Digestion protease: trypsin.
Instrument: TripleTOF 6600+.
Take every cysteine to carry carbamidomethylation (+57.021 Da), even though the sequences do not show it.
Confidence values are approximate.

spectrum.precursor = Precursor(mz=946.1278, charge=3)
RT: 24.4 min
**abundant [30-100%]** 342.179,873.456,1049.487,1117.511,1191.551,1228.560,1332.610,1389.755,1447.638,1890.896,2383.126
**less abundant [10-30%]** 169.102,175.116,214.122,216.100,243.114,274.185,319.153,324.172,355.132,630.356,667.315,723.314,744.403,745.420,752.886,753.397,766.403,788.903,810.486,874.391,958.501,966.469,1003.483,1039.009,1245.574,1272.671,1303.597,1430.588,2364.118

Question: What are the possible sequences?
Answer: VNQIGNIVHESVVDSQDEENNELVR
ID confidence: near certain, 99%

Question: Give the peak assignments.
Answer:
175.116 y1 +R
274.185 y2 +V
630.356 y5 +NEL
744.403 y6 +N
873.456 y7 +E
1117.511 y9 +DE
1245.574 y10 +Q
1332.610 y11 +S
1447.638 y12 +D
1049.487 y18²⁺
1191.551 y21²⁺ +GNI
214.122 b2 +VN
342.179 b3 +Q
1389.755 b13
752.886 b14²⁺ +D
1228.560 y10-NH3
1430.588 y12-NH3
2364.118 y21-H2O
1303.597 y23-NH3²⁺
324.172 b3-H2O
958.501 b9-NH3
1272.671 b12-H2O
216.100 int. SQ

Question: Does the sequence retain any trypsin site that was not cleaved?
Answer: Count: 0.

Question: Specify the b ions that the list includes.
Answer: b2, b3, b13 and b14.

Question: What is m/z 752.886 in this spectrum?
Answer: m/z 752.886, ion b14²⁺, the first 14 residues (VNQIGNIVHESVVD), charge 2+.

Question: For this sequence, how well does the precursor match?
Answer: The calculated m/z is 946.1284, so the error is -0.7 ppm.